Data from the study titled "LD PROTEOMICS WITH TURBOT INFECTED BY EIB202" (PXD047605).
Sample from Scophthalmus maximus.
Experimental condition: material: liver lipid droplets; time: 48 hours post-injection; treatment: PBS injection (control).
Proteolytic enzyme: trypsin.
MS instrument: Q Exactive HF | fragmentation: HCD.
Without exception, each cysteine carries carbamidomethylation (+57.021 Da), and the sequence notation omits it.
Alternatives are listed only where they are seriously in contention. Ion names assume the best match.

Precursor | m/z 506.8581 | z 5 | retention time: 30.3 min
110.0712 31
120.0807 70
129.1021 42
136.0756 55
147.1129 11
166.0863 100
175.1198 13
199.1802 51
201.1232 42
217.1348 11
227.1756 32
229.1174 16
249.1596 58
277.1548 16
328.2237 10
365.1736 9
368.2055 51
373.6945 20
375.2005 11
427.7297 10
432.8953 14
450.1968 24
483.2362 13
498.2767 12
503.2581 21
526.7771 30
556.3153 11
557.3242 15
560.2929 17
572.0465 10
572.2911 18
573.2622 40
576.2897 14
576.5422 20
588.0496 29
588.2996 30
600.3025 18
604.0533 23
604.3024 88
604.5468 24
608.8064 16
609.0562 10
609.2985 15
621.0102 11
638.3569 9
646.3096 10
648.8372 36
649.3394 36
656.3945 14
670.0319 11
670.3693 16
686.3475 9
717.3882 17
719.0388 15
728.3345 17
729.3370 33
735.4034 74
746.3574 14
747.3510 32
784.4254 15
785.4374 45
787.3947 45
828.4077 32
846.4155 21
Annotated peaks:
175.1198	y1
375.2005	y3
503.2581	y4
604.3024	y5
717.3882	y6
427.7297	y7++
526.7771	y9++
600.3025	y10++
648.8372	y11++
432.8953	y11+++
621.0102	y16+++
670.0319	y17+++
719.0388	y18+++
229.1174	b2
608.8064	b10-H2O++
609.2985	b10-NH3++
201.1232	a2
483.2362	internal-FPTH
110.0712	H immonium
120.0807	F immonium
649.3394	y11++ M+1
670.3693	y17+++ M+1
Best match: VEM(+15.99)M(+15.99)FSHVLKPFPTHITQAER
Match probability: 0.99
Alternatives: none found
Error: +1.3 ppm
Precursor neutral mass: 2529.254 Da